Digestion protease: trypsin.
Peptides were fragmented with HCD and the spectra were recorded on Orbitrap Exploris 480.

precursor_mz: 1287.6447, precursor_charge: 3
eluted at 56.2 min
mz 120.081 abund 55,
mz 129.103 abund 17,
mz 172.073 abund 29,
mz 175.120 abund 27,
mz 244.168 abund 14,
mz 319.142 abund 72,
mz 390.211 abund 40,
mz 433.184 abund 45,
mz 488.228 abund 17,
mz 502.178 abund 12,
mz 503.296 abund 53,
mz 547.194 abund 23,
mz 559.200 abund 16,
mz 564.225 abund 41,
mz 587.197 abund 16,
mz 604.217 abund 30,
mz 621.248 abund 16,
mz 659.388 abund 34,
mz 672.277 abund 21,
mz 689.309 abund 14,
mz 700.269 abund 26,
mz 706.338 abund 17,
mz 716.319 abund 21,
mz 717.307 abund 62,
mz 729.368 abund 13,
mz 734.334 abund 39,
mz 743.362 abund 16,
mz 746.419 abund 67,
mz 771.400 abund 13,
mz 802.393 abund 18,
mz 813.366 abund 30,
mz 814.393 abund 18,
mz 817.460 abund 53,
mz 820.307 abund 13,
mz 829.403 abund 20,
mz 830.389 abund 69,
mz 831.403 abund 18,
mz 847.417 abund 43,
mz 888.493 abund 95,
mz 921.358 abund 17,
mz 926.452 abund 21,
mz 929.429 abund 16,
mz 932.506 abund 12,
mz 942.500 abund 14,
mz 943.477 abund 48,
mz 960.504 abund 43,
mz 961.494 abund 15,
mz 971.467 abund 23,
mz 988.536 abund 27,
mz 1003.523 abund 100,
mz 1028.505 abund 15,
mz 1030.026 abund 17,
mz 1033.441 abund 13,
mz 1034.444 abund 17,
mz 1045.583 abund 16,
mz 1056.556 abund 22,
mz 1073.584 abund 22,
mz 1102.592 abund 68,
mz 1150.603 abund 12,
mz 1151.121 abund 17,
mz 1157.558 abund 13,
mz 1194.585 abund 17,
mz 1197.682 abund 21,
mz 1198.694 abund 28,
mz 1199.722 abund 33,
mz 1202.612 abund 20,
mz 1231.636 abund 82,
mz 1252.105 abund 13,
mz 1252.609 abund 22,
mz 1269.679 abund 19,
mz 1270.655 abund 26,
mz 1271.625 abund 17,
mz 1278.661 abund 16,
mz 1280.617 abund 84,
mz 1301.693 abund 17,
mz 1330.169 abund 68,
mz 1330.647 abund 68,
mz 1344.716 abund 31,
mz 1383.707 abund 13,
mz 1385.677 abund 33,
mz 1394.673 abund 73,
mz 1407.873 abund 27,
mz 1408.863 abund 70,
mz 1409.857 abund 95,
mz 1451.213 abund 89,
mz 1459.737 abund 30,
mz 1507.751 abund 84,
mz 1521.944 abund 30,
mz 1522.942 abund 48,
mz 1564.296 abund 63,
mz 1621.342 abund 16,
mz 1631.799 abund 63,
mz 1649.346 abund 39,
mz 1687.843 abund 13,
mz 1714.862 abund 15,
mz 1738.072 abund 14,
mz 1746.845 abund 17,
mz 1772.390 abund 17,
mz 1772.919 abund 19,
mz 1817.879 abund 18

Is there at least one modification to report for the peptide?
No, none to report.

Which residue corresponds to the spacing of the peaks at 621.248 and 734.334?
Difference 113.086, in line with leucine or isoleucine (L/I) (residue mass 113.084).

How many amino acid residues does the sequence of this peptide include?
Residue count: 37.

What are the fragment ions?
{"175.12": "y1", "390.21": "y3", "503.30": "y4", "659.39": "y6", "746.42": "y7", "817.46": "y8", "888.49": "y9", "1003.52": "y10", "1102.59": "y11", "1231.64": "y12", "1344.72": "y13", "1459.74": "y14", "1631.80": "y16", "1746.85": "y17", "1817.88": "y18", "1030.03": "y20^2", "1194.59": "y23^2", "1252.11": "y24^2", "1280.62": "y25^2", "1394.67": "y27^2", "1451.21": "y28^2", "1507.75": "y29^2", "1564.30": "y30^2", "1649.35": "y32^2", "1714.86": "y33^2", "172.07": "b2", "319.14": "b3", "433.18": "b4", "564.23": "b5", "621.25": "b6", "734.33": "b7", "847.42": "b8", "960.50": "b9", "1073.58": "b10", "1301.69": "b12", "1687.84": "b16", "1385.68": "y27-H2O^2", "547.19": "b5-NH3", "604.22": "b6-NH3", "716.32": "b7-H2O", "717.31": "b7-NH3", "829.40": "b8-H2O", "830.39": "b8-NH3", "942.50": "b9-H2O", "943.48": "b9-NH3", "1056.56": "b10-NH3", "706.34": "a7", "932.51": "a9", "120.08": "immonium F", "1252.61": "y24^2 isotope"}

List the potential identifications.
NGFNMGLLLLEVGDDVDKIADGDDIEVDAASGVITNR
Reliability: near certain
Lower-ranked matches: nothing close

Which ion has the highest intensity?
The peak at m/z 1003.523 belongs to y10, i.e. the last 10 residues (DAASGVITNR), charge 1+.

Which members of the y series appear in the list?
y1, y3, y4, y6, y7, y8, y9, y10, y11, y12, y13, y14, y16, y17, y18, y20, y23, y24, y25, y27, y28, y29, y30, y32 and y33.